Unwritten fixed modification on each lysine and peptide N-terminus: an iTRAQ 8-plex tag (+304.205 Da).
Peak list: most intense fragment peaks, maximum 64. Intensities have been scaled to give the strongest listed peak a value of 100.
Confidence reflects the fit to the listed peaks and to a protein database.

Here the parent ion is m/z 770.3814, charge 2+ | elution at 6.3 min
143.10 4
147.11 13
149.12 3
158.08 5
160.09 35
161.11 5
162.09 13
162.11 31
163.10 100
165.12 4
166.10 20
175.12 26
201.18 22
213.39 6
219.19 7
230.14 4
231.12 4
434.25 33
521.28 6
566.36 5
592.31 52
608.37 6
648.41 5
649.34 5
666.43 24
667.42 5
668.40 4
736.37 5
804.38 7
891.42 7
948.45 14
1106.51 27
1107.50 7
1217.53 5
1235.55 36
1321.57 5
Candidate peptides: {"ESQSPDTSTQR": "99%"}
Matched intensity: 32%
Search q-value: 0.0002
From protein: Transportin-1 (A0A3Q1EGC0)
Residues: 21-31
Measured neutral mass: 1538.748 Da
Order not fixed by the main ion series: P5-D6, T7-Q10
What each peak is:
143.10 4 ?
147.11 13 ?
149.12 3 ?
158.08 5 ?
160.09 35 ?
161.11 5 ?
162.09 13 ?
162.11 31 ?
163.10 100 ?
165.12 4 ?
166.10 20 ?
175.12 26 y1
201.18 22 ?
213.39 6 ?
219.19 7 ?
230.14 4 ?
231.12 4 ?
434.25 33 b1
521.28 6 b2
566.36 5 ?
592.31 52 y5
608.37 6 ?
648.41 5 ?
649.34 5 b3
666.43 24 ?
667.42 5 ?
668.40 4 ?
736.37 5 b4
804.38 7 y7
891.42 7 y8
948.45 14 b6
1106.51 27 y10
1107.50 7 ?
1217.53 5 ?
1235.55 36 ?
1321.57 5 ?

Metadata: The biological material was derived from Acanthochromis polyacanthus. The sample: material: whole brain; time: juvenile, 5 weeks old; extract: protein, tryptic peptides, SCX fractionated; mixed channels: control and elevated CO2 (short-term, long-term, inter-generational) for sensitive and tolerant parental phenotypes. Digestion was done with trypsin. The experiment used Q Exactive HF as its mass spectrometer.